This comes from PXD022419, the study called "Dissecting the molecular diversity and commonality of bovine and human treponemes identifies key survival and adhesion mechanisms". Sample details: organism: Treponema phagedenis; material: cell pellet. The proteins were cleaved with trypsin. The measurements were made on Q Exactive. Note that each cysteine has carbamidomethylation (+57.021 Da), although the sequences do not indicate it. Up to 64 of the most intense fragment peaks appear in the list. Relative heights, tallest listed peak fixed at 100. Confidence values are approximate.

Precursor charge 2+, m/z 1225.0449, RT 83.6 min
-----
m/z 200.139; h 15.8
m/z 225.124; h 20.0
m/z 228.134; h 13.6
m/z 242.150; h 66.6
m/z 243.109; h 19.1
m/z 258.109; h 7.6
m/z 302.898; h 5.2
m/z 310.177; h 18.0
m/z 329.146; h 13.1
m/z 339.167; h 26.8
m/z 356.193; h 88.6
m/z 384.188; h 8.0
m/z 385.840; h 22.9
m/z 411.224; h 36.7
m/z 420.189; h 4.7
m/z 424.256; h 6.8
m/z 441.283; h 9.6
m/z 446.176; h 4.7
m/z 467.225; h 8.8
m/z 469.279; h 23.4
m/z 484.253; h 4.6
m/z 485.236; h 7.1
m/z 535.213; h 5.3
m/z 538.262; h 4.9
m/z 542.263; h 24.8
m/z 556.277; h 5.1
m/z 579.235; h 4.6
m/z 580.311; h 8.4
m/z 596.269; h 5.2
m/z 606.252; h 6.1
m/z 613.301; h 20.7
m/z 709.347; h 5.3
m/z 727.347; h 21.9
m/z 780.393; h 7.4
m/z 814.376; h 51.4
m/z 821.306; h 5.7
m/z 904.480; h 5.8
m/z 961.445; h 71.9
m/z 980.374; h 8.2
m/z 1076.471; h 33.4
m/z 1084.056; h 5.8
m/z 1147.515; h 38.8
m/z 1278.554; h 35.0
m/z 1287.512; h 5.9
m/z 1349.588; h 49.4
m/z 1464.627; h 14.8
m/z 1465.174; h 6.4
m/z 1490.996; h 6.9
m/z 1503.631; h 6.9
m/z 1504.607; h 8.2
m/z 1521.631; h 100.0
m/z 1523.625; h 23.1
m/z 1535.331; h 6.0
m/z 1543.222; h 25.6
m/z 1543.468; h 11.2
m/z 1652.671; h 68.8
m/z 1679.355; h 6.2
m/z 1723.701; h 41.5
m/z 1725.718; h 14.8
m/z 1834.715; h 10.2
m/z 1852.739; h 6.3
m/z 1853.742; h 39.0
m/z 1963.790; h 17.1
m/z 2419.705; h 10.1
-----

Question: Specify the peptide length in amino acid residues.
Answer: The peptide is 22 residues long.

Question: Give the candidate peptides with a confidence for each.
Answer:
#1 LQNLQEAMGDAMADFSNAMTYK | 99%

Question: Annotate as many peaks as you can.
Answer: 1521.631 -> y14 | 356.193 -> b3 | 961.445 -> y8 | 1652.671 -> y15 | 242.150 -> b2 | 814.376 -> y7 | 1349.588 -> y12 | 1723.701 -> y16 | 1147.515 -> y10 | 411.224 -> y3 | 1278.554 -> y11 | 1076.471 -> y9 | 339.167 -> b3-NH3 | 542.263 -> y4 | 469.279 -> b4 | 727.347 -> y6 | 613.301 -> y5 | 225.124 -> b2-NH3 | 243.109 -> int. QN | 310.177 -> y2 | 1963.790 -> y18-NH3 | 200.139 -> int. NL-CO | 1464.627 -> y13 | 228.134 -> int. NL | 329.146 -> int. QEA | 1834.715 -> y17-H2O | 441.283 -> a4 | 580.311 -> b5-NH3 | 1504.607 -> y14-NH3 | 258.109 -> int. QE | 780.393 -> b7-NH3 | 485.236 -> int. NLQE | 1503.631 -> y14-H2O | 1852.739 -> y17 | 709.347 -> b6-NH3 | 596.269 -> y5-NH3 | 420.189 -> int. FSNA | 484.253 -> int. QNLQ

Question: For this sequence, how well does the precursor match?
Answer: Taking 1225.0453 as the calculated m/z, the error equals -0.3 ppm.

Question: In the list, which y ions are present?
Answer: y2, y3, y4, y5, y6, y7, y8, y9, y10, y11, y12, y13, y14, y15, y16 and y17.

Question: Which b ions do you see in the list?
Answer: b2, b3 and b4.

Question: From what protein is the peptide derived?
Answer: AMP-binding enzyme (FUT82_16200, A0A0B7GZZ9, Treponema phagedenis), residues 503 to 524.